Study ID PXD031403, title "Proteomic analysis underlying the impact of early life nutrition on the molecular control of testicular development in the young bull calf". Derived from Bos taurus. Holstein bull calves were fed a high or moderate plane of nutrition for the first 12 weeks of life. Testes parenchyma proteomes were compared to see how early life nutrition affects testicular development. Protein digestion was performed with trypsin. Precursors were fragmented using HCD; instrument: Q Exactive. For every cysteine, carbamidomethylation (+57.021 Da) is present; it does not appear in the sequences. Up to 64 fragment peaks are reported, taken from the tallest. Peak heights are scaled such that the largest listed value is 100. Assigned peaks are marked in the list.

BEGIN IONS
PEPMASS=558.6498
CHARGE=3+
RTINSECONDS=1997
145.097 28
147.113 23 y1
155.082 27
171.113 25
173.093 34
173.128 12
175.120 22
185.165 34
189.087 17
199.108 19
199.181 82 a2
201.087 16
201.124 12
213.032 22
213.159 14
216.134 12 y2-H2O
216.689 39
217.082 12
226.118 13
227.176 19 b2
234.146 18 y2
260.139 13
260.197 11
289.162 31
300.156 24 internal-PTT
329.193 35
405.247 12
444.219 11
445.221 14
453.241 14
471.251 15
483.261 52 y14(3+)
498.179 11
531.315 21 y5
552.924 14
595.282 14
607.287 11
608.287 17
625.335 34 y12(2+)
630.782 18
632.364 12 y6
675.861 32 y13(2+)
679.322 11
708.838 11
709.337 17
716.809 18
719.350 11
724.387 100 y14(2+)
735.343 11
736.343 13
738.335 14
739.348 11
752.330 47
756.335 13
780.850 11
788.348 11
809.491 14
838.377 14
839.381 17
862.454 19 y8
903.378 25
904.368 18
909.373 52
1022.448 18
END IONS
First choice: IIPTTASKTETPTVSK
Confidence in the match: firm, 99%
Modifications: none | Mass error: +1.7 ppm | Backbone bonds with an ion: 8 of 15 | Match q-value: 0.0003 | Protein: Vesicle-associated membrane protein-associated protein B (VAPB, A2VDZ9) | Residues: 140-155 | Precursor neutral mass: 1672.928 Da